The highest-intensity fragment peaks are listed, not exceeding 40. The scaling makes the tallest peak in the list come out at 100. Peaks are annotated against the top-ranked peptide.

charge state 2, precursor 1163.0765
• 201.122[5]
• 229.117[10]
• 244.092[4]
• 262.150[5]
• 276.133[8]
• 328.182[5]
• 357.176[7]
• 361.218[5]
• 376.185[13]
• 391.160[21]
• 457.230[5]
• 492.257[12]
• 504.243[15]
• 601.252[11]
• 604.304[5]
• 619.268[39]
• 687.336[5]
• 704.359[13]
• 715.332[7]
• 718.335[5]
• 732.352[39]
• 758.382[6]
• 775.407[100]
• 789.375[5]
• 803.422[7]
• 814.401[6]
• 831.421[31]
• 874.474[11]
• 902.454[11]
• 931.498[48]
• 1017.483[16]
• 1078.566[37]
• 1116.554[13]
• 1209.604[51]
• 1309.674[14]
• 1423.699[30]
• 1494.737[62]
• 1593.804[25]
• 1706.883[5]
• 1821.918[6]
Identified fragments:
262.150 y2 +SR
361.218 y3 +V
492.257 y4 +M
775.407 y7 +PSV
874.474 y8 +V
931.498 y9 +G
1078.566 y10 +F
1209.604 y11 +M
1423.699 y13 +DV
1494.737 y14 +A
1593.804 y15 +V
1706.883 y16 +L
1821.918 y17 +D
229.117 b2 +DL
376.185 b3 +F
504.243 b4 +Q
619.268 b5 +D
732.352 b6 +L
831.421 b7 +V
902.454 b8 +A
1017.483 b9 +D
1116.554 b10 +V
758.382 y7-NH3
715.332 b6-NH3
814.401 b7-NH3
201.122 a2
704.359 a6
803.422 a7
244.092 int(QD)
276.133 int(FQ)
328.182 int(DLV)
357.176 int(QDL)
391.160 int(FQD)
Peptide: DLFQDLVADVMFGVPSVMVSR (confidence 0.99)
Mods: none | Molecular formula: C104H165N25O31S2 | Calculated mass: 2324.1545 Da | Error: -6.9 ppm | Matched intensity: 93% | From protein: Carboxylesterase 1D (Ces1d, P16303) | Location: 413-433 | Measured neutral mass: 2324.138 Da

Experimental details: Source species: Rattus norvegicus. Conditions of this sample: strain: Sprague-Dawley; material: liver tissue. Digested with trypsin. Analysis was carried out on impact II.